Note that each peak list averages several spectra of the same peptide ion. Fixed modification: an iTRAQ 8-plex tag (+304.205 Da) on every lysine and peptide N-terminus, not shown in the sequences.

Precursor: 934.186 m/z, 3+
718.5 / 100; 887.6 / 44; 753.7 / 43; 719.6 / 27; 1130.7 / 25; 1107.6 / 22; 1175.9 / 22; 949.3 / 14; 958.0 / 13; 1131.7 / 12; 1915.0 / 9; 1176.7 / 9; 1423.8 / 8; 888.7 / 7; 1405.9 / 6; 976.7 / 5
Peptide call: VSTDSSLLTTLTFDEPAPGLK
Confidence: 0.60
Marked peaks: 718.5 (y4) | 753.7 (b12-H2O++) | 719.6 (y4 13C) | 1130.7 (y8) | 1107.6 (b8) | 1175.9 (b20++) | 949.3 (b15-H2O++) | 958.0 (b15++) | 1131.7 (y8 13C) | 1915.0 (b15) | 976.7 (b7-H2O)

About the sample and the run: This sample is of Arabidopsis thaliana origin. Spectra were acquired by CID fragmentation. The fragment scans are low resolution (about ±0.5 m/z).